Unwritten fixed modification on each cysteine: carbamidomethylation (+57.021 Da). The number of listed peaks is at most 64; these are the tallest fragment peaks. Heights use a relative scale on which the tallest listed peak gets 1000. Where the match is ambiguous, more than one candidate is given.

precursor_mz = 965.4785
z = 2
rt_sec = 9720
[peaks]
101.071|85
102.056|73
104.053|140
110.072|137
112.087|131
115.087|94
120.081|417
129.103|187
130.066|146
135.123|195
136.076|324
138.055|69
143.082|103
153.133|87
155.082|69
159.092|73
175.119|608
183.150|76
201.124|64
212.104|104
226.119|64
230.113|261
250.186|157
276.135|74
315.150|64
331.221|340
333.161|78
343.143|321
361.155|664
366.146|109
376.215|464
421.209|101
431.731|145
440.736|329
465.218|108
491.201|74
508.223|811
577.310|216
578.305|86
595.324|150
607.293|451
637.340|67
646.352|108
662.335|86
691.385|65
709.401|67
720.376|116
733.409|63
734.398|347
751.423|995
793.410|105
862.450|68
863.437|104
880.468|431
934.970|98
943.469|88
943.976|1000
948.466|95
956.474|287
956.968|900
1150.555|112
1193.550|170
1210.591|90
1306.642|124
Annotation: 751.423 = y6; 956.968 = p-NH3^2; 508.223 = b4; 361.155 = b3; 175.119 = y1; 607.293 = b5; 880.468 = y7; 120.081 = imm. F; 734.398 = y6-NH3; 331.221 = y2; 343.143 = b3-H2O; 956.474 = p-H2O^2; 230.113 = b2; 577.310 = PPPER internal; 1193.550 = y11-NH3; 104.053 = imm. M; 112.087 = imm. R-NH3; 1306.642 = y12-NH3; 720.376 = b6; 366.146 = SMF internal; 465.218 = SMFV internal; 212.104 = b2-H2O; 863.437 = y7-NH3; 143.082 = b1; 421.209 = EPPP internal; 115.087 = a1; 1210.591 = y11; 662.335 = y12^2; 333.161 = a3; 102.056 = imm. E; 862.450 = y7-H2O; 637.340 = y5-NH3; 733.409 = y6-H2O
What it could be:
  (+43.01)-VSMFVLGTGDEPPPERR: 0.99
Mods: carbamylation on the N-terminus | Molecular formula: C83H132N24O27S | Calculated mass: 1928.9414 Da | Backbone bonds with an ion: 10 of 16 | Protein's organism: Homo sapiens | Observed mass: 1928.942 Da | Stretches of unproven order: G7-D10, P12-E15

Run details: Taxon: Homo sapiens. Protein digestion was performed with trypsin. Peptide fragmentation: HCD.